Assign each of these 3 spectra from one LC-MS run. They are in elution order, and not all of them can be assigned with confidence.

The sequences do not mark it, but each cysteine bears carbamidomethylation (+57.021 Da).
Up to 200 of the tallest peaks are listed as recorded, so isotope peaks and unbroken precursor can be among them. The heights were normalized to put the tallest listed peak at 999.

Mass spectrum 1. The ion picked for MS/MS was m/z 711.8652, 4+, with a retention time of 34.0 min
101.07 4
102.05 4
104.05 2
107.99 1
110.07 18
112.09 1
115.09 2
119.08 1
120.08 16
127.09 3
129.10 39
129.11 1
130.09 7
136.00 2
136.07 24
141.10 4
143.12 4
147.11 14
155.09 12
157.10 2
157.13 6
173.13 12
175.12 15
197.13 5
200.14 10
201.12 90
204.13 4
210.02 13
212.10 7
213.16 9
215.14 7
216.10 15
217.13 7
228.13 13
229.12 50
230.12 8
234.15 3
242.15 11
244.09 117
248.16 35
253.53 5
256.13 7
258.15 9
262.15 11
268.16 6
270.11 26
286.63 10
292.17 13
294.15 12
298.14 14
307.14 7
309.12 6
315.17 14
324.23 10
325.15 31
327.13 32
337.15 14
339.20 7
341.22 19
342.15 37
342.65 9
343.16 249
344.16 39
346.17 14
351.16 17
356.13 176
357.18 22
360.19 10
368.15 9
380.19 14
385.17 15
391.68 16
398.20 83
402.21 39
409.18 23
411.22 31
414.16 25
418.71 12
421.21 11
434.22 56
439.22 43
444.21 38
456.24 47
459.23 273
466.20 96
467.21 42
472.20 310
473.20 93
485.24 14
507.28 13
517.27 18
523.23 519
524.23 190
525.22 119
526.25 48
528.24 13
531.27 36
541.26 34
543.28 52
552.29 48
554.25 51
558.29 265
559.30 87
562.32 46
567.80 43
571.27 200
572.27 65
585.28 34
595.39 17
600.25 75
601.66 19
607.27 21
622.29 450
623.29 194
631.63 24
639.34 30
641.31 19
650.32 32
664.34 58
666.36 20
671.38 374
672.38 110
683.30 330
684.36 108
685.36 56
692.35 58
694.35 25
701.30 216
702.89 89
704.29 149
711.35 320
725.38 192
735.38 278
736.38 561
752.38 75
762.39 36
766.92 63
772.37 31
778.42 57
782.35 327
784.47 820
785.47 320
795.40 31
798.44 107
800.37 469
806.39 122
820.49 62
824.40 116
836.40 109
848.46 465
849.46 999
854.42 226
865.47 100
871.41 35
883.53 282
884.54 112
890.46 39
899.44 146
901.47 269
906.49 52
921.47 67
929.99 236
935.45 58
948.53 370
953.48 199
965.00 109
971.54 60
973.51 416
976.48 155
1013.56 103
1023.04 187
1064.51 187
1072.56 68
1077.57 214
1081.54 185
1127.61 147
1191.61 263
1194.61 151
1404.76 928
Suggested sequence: HW(+31.99)PFTVVSGPGDKPLIQVEYKGETK [0.90]
Assigned peaks:
147.11 y1 +K
248.16 y2 +T
434.22 y4 +GE
562.32 y5 +K
725.38 y6 +Y
854.42 y7 +E
953.48 y8 +V
1081.54 y9 +Q
1194.61 y10 +I
1404.76 y12 +PL
702.89 y12++
766.92 y13++ +K
901.47 y16++ +PGD
929.99 y17++ +G
973.51 y18++ +S
1023.04 y19++ +V
1072.56 y20++ +V
356.13 b2 +HW(+31.99)
600.25 b4 +PF
701.30 b5 +T
351.16 b5++
800.37 b6 +V
899.44 b7 +V
664.34 b18+++
129.10 y1-H2O
130.09 y1-NH3
836.40 y7-H2O
418.71 y7-H2O++
1064.51 y9-NH3
921.47 y17-NH3++
965.00 y18-NH3++
683.30 b5-H2O
342.15 b5-H2O++
782.35 b6-H2O
391.68 b6-H2O++
772.37 a6
212.10 int GPG
270.11 int PGD
315.17 int KGE
324.23 int PLI
327.13 int GPGD
341.22 int IQV
346.17 int PFT
357.18 int QVE
398.20 int PGDK
101.07 imm. Q
102.05 imm. E
110.07 imm. H
120.08 imm. F
136.07 imm. Y
342.65 b5-H2O++ isotope

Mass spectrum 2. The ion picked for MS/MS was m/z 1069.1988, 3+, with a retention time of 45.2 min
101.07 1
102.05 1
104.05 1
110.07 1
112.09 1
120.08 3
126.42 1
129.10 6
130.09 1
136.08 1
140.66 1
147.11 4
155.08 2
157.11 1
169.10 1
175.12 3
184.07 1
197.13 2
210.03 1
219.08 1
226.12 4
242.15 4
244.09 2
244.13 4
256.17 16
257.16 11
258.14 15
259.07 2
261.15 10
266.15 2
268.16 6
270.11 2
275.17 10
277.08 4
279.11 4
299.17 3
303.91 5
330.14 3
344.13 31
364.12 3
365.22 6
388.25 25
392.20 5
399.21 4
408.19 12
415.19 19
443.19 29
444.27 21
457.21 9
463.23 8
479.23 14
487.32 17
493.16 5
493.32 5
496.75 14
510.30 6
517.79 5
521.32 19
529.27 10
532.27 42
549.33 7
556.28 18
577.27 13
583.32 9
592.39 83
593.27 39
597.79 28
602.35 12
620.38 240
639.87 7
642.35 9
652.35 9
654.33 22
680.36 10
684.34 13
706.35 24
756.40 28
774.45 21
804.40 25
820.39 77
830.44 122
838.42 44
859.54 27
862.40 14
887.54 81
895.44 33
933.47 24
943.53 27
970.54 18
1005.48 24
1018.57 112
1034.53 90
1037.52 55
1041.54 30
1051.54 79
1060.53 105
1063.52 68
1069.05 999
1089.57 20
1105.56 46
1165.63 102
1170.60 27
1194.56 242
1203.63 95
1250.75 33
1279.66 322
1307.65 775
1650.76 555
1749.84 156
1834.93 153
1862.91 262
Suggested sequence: RVPPAVPGIMFLSGGQSEM(+15.99)EATLNLNSMNK with an M+1 precursor [0.95]
Assigned peaks:
147.11 y1 +K
261.15 y2 +N
392.20 y3 +M
479.23 y4 +S
593.27 y5 +N
706.35 y6 +L
820.39 y7 +N
933.47 y8 +L
1034.53 y9 +T
1105.56 y10 +A
256.17 b2 +RV
521.32 b5 +PPA
620.38 b6 +V
774.45 b8 +PG
887.54 b9 +I
444.27 b9++
1018.57 b10 +M
583.32 b11++ +F
639.87 b12++ +L
129.10 y1-H2O
130.09 y1-NH3
244.13 y2-NH3
120.08 b2-NH3++
592.39 a6
101.07 imm. Q
102.05 imm. E
104.05 imm. M
112.09 imm. R-NH3

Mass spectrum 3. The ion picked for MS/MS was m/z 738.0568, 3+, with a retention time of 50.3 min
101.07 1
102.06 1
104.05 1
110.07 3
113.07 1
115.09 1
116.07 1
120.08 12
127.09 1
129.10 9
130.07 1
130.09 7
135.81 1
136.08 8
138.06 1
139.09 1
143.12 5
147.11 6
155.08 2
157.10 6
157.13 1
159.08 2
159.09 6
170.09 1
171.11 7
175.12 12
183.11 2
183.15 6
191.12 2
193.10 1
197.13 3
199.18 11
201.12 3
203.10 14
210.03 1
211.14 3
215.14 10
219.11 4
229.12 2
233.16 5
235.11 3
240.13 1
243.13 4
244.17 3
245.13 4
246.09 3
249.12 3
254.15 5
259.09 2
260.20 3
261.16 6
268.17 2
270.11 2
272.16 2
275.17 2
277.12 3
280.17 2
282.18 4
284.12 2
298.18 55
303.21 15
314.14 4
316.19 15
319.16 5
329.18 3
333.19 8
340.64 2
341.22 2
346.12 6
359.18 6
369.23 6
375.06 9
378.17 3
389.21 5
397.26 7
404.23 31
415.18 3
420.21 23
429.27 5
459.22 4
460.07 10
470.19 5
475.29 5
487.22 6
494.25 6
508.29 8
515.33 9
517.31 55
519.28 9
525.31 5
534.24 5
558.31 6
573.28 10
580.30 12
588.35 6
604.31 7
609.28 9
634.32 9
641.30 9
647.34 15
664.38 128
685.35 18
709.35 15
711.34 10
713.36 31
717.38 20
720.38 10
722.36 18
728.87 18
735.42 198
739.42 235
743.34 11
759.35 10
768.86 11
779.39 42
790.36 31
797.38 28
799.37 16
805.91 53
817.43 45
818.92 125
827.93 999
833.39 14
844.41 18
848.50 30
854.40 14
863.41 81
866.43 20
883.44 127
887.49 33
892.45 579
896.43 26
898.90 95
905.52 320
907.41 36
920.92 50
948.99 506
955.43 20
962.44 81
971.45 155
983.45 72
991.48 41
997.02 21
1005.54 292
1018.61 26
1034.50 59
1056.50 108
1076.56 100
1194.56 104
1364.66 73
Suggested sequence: no reliable match

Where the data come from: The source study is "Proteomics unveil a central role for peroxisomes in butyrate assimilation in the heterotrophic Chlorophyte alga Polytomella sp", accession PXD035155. Sample origin: Polytomella sp. SAG 198.80. Conditions of this sample: strain: SAG 198.80; material: cells; medium: HAP medium with acetate (1 gC/L); time: exponential growth phase. Digested with trypsin. Which instrument? Q Exactive HF.